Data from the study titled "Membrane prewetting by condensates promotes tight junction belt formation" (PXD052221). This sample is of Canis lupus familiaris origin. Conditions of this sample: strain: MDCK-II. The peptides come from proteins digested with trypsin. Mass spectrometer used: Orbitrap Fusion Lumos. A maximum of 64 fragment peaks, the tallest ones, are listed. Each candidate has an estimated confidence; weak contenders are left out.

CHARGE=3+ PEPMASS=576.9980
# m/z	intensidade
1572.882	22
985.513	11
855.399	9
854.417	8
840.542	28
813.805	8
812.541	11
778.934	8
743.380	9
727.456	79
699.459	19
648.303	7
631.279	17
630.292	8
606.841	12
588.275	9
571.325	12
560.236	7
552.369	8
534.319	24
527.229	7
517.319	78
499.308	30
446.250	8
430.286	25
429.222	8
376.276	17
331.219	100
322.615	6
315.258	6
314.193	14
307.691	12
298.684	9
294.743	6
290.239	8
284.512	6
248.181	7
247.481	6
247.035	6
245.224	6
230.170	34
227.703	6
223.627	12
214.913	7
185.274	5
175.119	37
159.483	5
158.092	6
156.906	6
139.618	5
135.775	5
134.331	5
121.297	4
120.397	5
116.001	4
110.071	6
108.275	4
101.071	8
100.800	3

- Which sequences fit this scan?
  [TMT6plex]-TVSPLLQLSDDRR - 99%

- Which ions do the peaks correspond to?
  331.219 → b1
727.456 → b5
517.319 → b3
175.119 → y1
230.170 → whole tag
499.308 → b3-18
840.542 → b6
430.286 → b2
699.459 → a5
631.279 → y5-17
314.193 → y2-17
223.627 → y3^2
606.841 → y10^2
571.325 → prec-17^3
985.513 → y8-17
812.541 → a6
743.380 → y6-18
446.250 → y3
630.292 → y5-18
429.222 → y3-17
101.071 → immonium Q
648.303 → y5
158.092 → y1-17

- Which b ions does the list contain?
  b1, b2, b3, b5 and b6.

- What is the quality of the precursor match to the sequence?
  The m/z should be 576.9984 in theory, so the error is -0.6 ppm.